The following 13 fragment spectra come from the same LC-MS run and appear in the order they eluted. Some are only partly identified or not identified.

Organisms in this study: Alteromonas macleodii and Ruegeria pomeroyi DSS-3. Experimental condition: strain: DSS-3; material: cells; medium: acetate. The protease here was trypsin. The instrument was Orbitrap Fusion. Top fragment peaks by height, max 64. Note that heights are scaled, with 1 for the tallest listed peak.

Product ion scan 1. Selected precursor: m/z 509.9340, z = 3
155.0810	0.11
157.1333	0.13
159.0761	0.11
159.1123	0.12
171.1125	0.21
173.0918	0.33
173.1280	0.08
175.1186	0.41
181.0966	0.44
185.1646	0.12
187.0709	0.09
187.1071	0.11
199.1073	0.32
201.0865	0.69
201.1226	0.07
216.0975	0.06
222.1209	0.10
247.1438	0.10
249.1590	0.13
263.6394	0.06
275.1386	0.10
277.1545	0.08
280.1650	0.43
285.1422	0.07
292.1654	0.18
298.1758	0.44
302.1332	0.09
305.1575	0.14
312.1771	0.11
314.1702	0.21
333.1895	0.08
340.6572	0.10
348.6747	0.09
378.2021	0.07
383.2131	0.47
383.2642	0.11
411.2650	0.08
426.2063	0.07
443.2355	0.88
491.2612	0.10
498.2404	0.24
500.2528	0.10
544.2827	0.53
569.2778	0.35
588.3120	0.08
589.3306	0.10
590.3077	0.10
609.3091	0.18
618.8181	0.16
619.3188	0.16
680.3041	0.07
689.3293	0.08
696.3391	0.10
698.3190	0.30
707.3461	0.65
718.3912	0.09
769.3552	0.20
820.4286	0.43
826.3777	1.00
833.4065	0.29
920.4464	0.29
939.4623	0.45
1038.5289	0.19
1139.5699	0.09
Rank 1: YKPTVIGAEADAHR - 99%
Intensity explained: 40%
Peaks accounted for:
- y1, 175.1186
- b2-NH3, 275.1386
- int. PTV-H2O, 280.1650
- y5++, 285.1422
- b2, 292.1654
- int. PTV, 298.1758
- y2, 312.1771
- y6-H2O++, 340.6572
- y3, 383.2131
- y4, 498.2404
- y5, 569.2778
- b5, 589.3306
- y12++, 618.8181
- y12++ isotope, 619.3188
- y6-H2O, 680.3041
- y6, 698.3190
- y7, 769.3552
- y8, 826.3777
- y9, 939.4623
- y10, 1038.5289
- y11, 1139.5699
Likely co-fragmented peptide: AELYTPGGGR (2+, m/z 510.76): b2 201.0865, b3 314.1702, y5 443.2355, y6 544.2827, y7 707.3461, y8 820.4286

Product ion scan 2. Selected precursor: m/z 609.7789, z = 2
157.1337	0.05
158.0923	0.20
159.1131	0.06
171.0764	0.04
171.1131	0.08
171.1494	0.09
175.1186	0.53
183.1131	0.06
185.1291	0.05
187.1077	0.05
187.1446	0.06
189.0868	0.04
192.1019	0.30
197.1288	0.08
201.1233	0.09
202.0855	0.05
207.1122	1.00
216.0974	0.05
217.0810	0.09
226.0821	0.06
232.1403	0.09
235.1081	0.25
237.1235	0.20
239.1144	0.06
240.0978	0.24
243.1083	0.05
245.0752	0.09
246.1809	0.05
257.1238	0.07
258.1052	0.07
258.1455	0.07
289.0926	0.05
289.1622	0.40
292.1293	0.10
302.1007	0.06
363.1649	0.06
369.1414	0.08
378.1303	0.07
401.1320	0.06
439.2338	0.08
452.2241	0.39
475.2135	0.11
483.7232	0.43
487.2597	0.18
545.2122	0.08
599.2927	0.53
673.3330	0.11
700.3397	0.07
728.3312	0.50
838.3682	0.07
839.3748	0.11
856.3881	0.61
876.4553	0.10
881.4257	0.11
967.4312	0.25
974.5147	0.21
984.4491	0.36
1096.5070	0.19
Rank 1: AYQQEFYGGR - 99%
Intensity explained: 61%
Peaks accounted for:
- y1-NH3, 158.0923
- y1, 175.1186
- a2, 207.1122
- y2, 232.1403
- b2, 235.1081
- int. QQ, 257.1238
- y3, 289.1622
- int. YQ, 292.1293
- b3, 363.1649
- y4, 452.2241
- y8-H2O++, 483.7232
- y5, 599.2927
- y6, 728.3312
- y7-NH3, 839.3748
- y7, 856.3881
- y8-NH3, 967.4312
- y8, 984.4491

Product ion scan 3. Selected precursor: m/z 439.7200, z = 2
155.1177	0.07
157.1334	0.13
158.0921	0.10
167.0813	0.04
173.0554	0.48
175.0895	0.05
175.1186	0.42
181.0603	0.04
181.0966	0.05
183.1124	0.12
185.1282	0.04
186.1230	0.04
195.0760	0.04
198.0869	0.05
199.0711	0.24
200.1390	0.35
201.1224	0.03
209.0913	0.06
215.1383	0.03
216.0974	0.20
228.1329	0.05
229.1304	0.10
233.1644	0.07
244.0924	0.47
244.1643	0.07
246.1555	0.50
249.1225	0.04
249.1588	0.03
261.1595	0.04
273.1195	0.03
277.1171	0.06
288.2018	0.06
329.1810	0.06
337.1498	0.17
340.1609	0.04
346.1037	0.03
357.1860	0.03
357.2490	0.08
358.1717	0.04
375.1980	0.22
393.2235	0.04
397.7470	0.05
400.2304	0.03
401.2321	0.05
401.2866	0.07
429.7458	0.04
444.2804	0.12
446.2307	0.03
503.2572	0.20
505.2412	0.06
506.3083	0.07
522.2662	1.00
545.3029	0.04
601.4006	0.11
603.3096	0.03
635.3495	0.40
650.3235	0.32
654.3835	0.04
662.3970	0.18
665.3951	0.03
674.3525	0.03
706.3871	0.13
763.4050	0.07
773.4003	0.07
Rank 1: DAFAIGER - 50% or LDFQNNK - 15%
The evidence is split between these peptides.
Peaks accounted for (first sequence):
- y1-NH3, 158.0921
- y1, 175.1186
- y5, 545.3029
- y6-H2O, 674.3525
- y7, 763.4050

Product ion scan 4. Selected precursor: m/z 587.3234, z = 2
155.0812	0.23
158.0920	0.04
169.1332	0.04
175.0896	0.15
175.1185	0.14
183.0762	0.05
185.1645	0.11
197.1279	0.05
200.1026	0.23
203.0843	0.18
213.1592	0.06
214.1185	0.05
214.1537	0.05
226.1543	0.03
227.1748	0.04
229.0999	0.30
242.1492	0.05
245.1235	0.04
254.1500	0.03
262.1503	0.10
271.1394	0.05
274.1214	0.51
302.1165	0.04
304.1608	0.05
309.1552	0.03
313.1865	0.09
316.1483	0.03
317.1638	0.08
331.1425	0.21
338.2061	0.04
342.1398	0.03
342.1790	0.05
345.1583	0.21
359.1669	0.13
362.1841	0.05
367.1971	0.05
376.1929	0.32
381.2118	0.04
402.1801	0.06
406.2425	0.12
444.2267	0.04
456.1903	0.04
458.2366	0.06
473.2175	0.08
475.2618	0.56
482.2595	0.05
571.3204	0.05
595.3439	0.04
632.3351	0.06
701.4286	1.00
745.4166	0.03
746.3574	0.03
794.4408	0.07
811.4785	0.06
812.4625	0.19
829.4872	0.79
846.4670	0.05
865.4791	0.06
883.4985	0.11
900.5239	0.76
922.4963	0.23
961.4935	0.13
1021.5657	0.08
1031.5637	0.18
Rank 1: AAMAQILVNSR - 99%
Intensity explained: 77%
Peaks accounted for:
- y1-NH3, 158.0920
- int. AM-CO, 175.0896
- y1, 175.1185
- int. LV-CO, 185.1645
- int. AQ, 200.1026
- int. AM, 203.0843
- int. LV, 213.1592
- int. VN, 214.1185
- int. QI-CO, 214.1537
- int. IL, 227.1748
- int. QI, 242.1492
- y2-NH3, 245.1235
- y2, 262.1503
- b3, 274.1214
- int. AQI, 313.1865
- a4, 317.1638
- int. MAQ, 331.1425
- b4, 345.1583
- y3-NH3, 359.1669
- y3, 376.1929
- int. AMAQ, 402.1801
- y7-H2O++, 406.2425
- int. MAQI, 444.2267
- b5-NH3, 456.1903
- y4-NH3, 458.2366
- b5, 473.2175
- y4, 475.2618
- y5-NH3, 571.3204
- y6, 701.4286
- y7-H2O, 811.4785
- y7-NH3, 812.4625
- y7, 829.4872
- y8-NH3, 883.4985
- y8, 900.5239
- y9, 1031.5637

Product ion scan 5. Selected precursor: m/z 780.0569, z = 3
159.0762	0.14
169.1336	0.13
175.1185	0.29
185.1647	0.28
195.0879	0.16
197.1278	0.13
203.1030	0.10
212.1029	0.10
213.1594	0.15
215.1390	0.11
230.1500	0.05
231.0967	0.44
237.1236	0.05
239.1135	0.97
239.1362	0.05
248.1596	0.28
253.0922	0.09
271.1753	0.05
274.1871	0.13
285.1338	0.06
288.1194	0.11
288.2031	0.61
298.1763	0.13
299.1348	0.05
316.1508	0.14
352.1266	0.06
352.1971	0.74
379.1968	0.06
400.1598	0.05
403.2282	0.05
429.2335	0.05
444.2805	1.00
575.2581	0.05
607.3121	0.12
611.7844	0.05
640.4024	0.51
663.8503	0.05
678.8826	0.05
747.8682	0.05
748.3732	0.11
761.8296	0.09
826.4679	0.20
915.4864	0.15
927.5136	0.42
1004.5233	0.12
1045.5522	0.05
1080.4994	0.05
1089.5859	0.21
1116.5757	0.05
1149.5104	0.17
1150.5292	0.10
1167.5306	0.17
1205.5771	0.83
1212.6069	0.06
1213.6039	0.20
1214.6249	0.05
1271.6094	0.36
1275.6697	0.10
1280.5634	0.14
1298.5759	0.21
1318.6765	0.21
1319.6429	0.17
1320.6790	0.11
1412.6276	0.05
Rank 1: VLDGQSHVDESMITGEPVPVTK - 90%
Intensity explained: 32%
Peaks accounted for:
- a2, 185.1647
- b2, 213.1594
- y2-H2O, 230.1500
- y2, 248.1596
- int. TGE, 288.1194
- int. PVT, 298.1763
- y4, 444.2805
- b11-H2O++, 575.2581
- y6, 640.4024
- y8, 826.4679
- y9, 927.5136
- b10, 1080.4994
- b11-H2O, 1149.5104
- b11, 1167.5306
- b12-H2O, 1280.5634
- b12, 1298.5759

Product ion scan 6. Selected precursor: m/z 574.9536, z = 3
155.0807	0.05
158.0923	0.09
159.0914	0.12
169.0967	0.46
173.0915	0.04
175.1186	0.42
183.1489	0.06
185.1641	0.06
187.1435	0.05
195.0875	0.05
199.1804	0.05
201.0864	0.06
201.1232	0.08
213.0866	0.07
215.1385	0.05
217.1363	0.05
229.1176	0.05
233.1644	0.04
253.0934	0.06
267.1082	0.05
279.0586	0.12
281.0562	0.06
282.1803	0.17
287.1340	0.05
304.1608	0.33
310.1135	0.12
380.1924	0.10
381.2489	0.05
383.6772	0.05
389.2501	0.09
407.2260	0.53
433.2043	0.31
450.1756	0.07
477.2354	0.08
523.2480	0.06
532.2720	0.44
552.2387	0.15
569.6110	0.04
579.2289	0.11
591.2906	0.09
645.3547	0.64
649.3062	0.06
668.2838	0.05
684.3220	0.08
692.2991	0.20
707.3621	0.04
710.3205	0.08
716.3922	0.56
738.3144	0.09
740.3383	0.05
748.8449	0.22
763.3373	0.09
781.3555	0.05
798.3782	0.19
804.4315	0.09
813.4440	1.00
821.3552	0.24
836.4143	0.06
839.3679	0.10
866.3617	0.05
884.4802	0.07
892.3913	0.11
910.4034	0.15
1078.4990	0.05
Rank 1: LEHGDWTAPALVEER - 99%
Intensity explained: 73%
Peaks accounted for:
- int. TA-H2O, 155.0807
- y1-NH3, 158.0923
- W immonium, 159.0914
- int. AP, 169.0967
- int. TA, 173.0915
- y1, 175.1186
- int. HG, 195.0875
- int. VE-CO, 201.1232
- a2, 215.1385
- int. VE, 229.1176
- int. EH, 267.1082
- int. PAL, 282.1803
- y2-NH3, 287.1340
- y2, 304.1608
- int. HGD, 310.1135
- b3, 380.1924
- int. PALV, 381.2489
- y7++, 407.2260
- y3, 433.2043
- y4, 532.2720
- b5, 552.2387
- y5, 645.3547
- a6, 710.3205
- y6, 716.3922
- b6, 738.3144
- y7, 813.4440
- b7-H2O, 821.3552
- b7, 839.3679
- y8, 884.4802
- b8-H2O, 892.3913
- b8, 910.4034
- b10, 1078.4990

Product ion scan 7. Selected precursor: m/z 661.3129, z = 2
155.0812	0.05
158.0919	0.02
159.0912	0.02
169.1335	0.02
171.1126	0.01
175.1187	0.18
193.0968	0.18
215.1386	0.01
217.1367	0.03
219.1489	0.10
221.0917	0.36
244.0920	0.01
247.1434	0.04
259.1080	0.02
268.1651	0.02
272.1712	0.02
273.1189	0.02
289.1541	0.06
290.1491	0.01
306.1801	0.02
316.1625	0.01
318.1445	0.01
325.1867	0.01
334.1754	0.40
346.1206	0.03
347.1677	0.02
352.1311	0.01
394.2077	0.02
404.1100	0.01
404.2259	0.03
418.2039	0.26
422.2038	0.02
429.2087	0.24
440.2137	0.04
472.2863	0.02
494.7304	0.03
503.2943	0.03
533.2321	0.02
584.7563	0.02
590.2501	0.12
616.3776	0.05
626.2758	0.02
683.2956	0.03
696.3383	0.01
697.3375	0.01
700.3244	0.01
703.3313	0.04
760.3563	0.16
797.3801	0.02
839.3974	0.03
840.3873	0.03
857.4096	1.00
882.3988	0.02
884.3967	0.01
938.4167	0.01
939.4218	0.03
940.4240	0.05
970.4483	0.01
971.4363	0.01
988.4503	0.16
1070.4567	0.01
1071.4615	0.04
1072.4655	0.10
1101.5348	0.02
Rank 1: GYIMPGLGDAGDR - 99%
Intensity explained: 79%
Peaks accounted for:
- int. PG, 155.0812
- y1-NH3, 158.0919
- int. GL, 171.1126
- y1, 175.1187
- a2, 193.0968
- b2, 221.0917
- int. GDA, 244.0920
- int. PGL, 268.1651
- y2-NH3, 273.1189
- y2, 290.1491
- a3, 306.1801
- b3-H2O, 316.1625
- int. PGLG, 325.1867
- b3, 334.1754
- y3, 347.1677
- y4, 418.2039
- y9++, 429.2087
- int. PGLGD, 440.2137
- y10++, 494.7304
- y5, 533.2321
- y6, 590.2501
- y7, 703.3313
- y8, 760.3563
- y9-H2O, 839.3974
- y9-NH3, 840.3873
- y9, 857.4096
- y10-H2O, 970.4483
- y10, 988.4503
- y11, 1101.5348

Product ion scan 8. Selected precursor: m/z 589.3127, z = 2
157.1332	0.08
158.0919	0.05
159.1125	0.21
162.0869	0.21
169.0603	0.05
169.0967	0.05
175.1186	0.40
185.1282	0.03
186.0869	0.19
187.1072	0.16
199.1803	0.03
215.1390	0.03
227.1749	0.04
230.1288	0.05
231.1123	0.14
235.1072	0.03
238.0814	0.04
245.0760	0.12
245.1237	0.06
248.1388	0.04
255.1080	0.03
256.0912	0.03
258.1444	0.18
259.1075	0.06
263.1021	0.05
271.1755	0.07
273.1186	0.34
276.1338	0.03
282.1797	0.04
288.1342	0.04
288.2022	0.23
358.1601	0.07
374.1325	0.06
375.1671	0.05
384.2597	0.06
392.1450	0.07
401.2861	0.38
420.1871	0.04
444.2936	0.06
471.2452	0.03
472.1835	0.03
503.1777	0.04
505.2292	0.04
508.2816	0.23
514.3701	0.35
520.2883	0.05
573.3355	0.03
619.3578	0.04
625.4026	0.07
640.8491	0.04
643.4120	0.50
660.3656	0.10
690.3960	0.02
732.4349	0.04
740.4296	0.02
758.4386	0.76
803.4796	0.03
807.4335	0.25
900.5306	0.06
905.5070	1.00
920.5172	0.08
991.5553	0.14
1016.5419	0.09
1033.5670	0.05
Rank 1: SGQFDEILLR - 99%
Intensity explained: 70%
Peaks accounted for:
- y1-NH3, 158.0919
- y1, 175.1186
- int. GQ, 186.0869
- int. IL-CO, 199.1803
- int. IL, 227.1749
- int. FD-CO, 235.1072
- int. DE, 245.0760
- a3, 245.1237
- int. QF-CO, 248.1388
- b3-H2O, 255.1080
- b3-NH3, 256.0912
- int. FD, 263.1021
- y2-NH3, 271.1755
- b3, 273.1186
- int. QF, 276.1338
- y2, 288.2022
- int. DEI, 358.1601
- int. FDE-H2O, 374.1325
- y3-NH3, 384.2597
- int. FDE, 392.1450
- y3, 401.2861
- b4, 420.1871
- int. DEIL, 471.2452
- int. FDEI, 505.2292
- y8-H2O++, 508.2816
- y4, 514.3701
- y5-H2O, 625.4026
- y5, 643.4120
- y6-H2O, 740.4296
- y6, 758.4386
- y7, 905.5070
- y8-NH3, 1016.5419
- y8, 1033.5670
Likely co-fragmented peptide: GSMPALVTPFR (2+, m/z 588.31): y4 520.2883, y5 619.3578, y6 732.4349, y7 803.4796, y8 900.5306

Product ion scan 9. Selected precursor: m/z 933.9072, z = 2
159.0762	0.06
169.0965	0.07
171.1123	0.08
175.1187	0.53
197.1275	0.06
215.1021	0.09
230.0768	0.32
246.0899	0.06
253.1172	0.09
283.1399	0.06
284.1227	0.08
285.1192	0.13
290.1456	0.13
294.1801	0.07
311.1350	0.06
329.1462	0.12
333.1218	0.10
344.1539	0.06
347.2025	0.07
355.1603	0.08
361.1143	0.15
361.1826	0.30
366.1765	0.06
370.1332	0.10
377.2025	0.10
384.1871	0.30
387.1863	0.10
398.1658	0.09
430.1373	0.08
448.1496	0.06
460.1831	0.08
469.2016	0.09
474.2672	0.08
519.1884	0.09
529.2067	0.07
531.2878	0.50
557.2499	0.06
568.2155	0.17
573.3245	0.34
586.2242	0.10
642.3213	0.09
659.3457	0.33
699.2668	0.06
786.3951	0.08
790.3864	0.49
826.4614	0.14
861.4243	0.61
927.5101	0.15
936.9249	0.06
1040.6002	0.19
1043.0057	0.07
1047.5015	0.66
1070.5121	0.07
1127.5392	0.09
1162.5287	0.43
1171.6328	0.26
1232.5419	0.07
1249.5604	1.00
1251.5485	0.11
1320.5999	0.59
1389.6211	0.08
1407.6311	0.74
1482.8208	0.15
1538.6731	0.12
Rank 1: VDGGMSASDWAMQGLADR - 99%
Intensity explained: 67%
Peaks accounted for:
- int. SA, 159.0762
- int. GL, 171.1123
- y1, 175.1187
- b2, 215.1021
- int. DGG, 230.0768
- int. GGM, 246.0899
- y2, 290.1456
- b4-H2O, 311.1350
- b4, 329.1462
- int. GGMS, 333.1218
- y3-NH3, 344.1539
- int. DGGM, 361.1143
- y3, 361.1826
- b5, 460.1831
- y4, 474.2672
- b6-H2O, 529.2067
- y5, 531.2878
- y6-NH3, 642.3213
- y6, 659.3457
- y7, 790.3864
- y8, 861.4243
- y9, 1047.5015
- y10, 1162.5287
- y11-NH3, 1232.5419
- y11, 1249.5604
- y12, 1320.5999
- y13-H2O, 1389.6211
- y13, 1407.6311
- y14, 1538.6731

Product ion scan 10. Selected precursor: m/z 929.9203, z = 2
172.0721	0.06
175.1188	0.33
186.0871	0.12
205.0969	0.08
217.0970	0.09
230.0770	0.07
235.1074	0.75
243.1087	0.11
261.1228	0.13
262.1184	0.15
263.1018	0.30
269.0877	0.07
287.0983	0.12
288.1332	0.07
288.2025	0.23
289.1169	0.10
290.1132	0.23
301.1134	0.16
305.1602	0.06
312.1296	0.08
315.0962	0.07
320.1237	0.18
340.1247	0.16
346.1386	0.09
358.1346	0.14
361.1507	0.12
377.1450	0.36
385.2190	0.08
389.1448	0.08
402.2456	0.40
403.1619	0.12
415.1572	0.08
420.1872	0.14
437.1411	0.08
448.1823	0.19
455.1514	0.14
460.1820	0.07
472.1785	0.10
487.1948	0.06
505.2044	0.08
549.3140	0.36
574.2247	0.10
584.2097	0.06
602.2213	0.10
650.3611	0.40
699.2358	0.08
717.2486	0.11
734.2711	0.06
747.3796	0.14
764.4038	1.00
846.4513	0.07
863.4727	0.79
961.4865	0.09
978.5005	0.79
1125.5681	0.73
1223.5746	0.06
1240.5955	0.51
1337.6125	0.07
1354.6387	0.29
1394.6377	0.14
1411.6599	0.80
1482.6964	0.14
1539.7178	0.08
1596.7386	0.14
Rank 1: DFGGAGNDFDVNTFNLR - 99%
Intensity explained: 81%
Peaks accounted for:
- int. GN, 172.0721
- y1, 175.1188
- int. GGA, 186.0871
- int. FG, 205.0969
- int. ND, 230.0770
- a2, 235.1074
- int. AGN, 243.1087
- int. FN, 262.1184
- b2, 263.1018
- int. GND, 287.0983
- y2, 288.2025
- b3, 320.1237
- int. AGND, 358.1346
- b4, 377.1450
- y3-NH3, 385.2190
- y3, 402.2456
- a5, 420.1872
- b5, 448.1823
- b6-H2O, 487.1948
- b6, 505.2044
- y4, 549.3140
- b7-NH3, 602.2213
- y5, 650.3611
- b8-NH3, 717.2486
- b8, 734.2711
- y6-NH3, 747.3796
- y6, 764.4038
- y7-NH3, 846.4513
- y7, 863.4727
- y8, 978.5005
- y9, 1125.5681
- y10-NH3, 1223.5746
- y10, 1240.5955
- y11-NH3, 1337.6125
- y11, 1354.6387
- y12-NH3, 1394.6377
- y12, 1411.6599
- y13, 1482.6964
- y14, 1539.7178
- y15, 1596.7386

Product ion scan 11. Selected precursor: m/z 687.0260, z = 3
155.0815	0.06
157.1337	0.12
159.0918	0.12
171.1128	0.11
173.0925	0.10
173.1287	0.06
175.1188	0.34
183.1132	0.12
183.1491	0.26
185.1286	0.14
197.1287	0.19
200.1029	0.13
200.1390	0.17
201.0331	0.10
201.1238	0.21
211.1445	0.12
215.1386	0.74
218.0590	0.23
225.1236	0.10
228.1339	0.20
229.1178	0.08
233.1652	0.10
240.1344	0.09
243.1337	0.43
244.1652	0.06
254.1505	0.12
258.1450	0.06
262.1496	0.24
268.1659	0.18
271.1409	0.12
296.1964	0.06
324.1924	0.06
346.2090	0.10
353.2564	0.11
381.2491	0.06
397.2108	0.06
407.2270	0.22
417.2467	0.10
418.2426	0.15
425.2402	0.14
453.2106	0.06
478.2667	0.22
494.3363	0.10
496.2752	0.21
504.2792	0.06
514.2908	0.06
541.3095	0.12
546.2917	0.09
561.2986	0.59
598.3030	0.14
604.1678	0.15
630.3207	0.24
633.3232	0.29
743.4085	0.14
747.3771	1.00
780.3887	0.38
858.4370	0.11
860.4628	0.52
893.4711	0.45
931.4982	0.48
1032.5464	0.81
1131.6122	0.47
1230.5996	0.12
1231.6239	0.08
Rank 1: GC[Carbamidomethyl]PIGIIANNGVIFSEAAQK - 90%
Intensity explained: 26%
Peaks accounted for:
- b2, 218.0590
- y2-NH3, 258.1450
- int. PIG, 268.1659
- int. NGV, 271.1409
- y3, 346.2090
- int. PIGI, 381.2491
- y4, 417.2467
- int. PIGII, 494.3363
- y5, 546.2917
- b6, 598.3030
- y12-H2O++, 630.3207
- y6, 633.3232
- y7, 780.3887
- y8, 893.4711
- y10-NH3, 1032.5464
Likely co-fragmented peptide: EIVTAIWGLESR (2+, m/z 687.38): y1 175.1188, b2 243.1337, y2 262.1496, y4 504.2792, b5 514.2908, y5 561.2986, y6 747.3771, y7 860.4628, y8 931.4982, y10 1131.6122

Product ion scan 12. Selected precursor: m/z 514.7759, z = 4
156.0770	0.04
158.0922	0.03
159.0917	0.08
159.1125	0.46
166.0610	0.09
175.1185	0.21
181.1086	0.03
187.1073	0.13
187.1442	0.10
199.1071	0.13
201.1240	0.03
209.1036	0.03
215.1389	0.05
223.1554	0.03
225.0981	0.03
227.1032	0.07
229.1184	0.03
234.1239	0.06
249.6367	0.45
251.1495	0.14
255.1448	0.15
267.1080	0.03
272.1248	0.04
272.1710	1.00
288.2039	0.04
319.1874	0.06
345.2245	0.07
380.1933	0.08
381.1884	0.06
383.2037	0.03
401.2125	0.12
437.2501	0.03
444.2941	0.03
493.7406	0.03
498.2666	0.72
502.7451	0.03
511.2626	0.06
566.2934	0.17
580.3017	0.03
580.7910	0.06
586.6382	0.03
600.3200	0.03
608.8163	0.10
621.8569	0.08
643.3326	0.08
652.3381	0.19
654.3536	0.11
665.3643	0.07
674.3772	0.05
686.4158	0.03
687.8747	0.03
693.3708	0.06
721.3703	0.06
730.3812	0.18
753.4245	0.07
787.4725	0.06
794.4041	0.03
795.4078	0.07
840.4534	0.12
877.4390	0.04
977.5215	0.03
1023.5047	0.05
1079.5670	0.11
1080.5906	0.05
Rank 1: SVIHEVETIAHSVGVPEPR - 99%
Intensity explained: 82%
Peaks accounted for:
- y1-NH3, 158.0922
- a2, 159.1125
- y1, 175.1185
- int. AH-CO, 181.1086
- b2, 187.1073
- int. TI-CO, 187.1442
- int. PE-CO, 199.1071
- int. EV-CO, 201.1240
- int. AH, 209.1036
- int. TI, 215.1389
- int. IH-CO, 223.1554
- int. HS, 225.0981
- int. PE, 227.1032
- int. EV, 229.1184
- y4++, 249.6367
- int. IH, 251.1495
- y2-NH3, 255.1448
- int. HE, 267.1080
- y2, 272.1710
- int. IHE, 380.1933
- int. HSVG, 381.1884
- y3-H2O, 383.2037
- y3, 401.2125
- b4, 437.2501
- y4, 498.2666
- b5, 566.2934
- y5-NH3, 580.3017
- b11++, 608.8163
- b12-H2O++, 643.3326
- b12++, 652.3381
- y6, 654.3536
- b6, 665.3643
- b14-H2O++, 721.3703
- b14++, 730.3812
- y7, 753.4245
- b7, 794.4041
- y8, 840.4534
- b8-H2O, 877.4390
- y9, 977.5215
- b10, 1079.5670

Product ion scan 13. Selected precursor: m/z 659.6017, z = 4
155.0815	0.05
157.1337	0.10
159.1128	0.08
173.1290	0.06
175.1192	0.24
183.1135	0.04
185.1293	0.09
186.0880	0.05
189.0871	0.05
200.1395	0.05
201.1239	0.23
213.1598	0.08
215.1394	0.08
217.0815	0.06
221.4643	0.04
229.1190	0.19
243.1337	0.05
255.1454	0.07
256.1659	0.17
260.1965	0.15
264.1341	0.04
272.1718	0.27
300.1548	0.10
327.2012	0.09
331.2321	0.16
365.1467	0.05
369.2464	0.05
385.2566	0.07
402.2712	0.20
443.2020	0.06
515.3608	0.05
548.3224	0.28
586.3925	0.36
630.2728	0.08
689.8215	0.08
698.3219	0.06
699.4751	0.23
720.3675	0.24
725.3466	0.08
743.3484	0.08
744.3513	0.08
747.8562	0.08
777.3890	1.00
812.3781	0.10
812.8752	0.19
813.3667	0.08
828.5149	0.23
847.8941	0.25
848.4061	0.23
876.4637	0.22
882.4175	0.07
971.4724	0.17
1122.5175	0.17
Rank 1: SVEEHGDKVDPTTVEAIELAIAALK - 90%
Intensity explained: 35%
Peaks accounted for:
- a2, 159.1128
- int. AIA, 256.1659
- y2, 260.1965
- int. PTT, 300.1548
- int. AIAA, 327.2012
- y3, 331.2321
- int. LAIA, 369.2464
- y4, 402.2712
- y5, 515.3608
- y6, 586.3925
- b13++, 698.3219
- y7, 699.4751
- b14++, 747.8562
- b15++, 812.3781
- b15++ isotope, 812.8752
- y8, 828.5149
- b16++, 847.8941
Likely co-fragmented peptide: SEGGADLILDMVGGDYIPR (3+, m/z 659.99): y1 175.1192, b2 217.0815, y2 272.1718, y3 385.2566, y4 548.3224, b7 630.2728, y6 720.3675, y7 777.3890, b10 971.4724, y10 1122.5175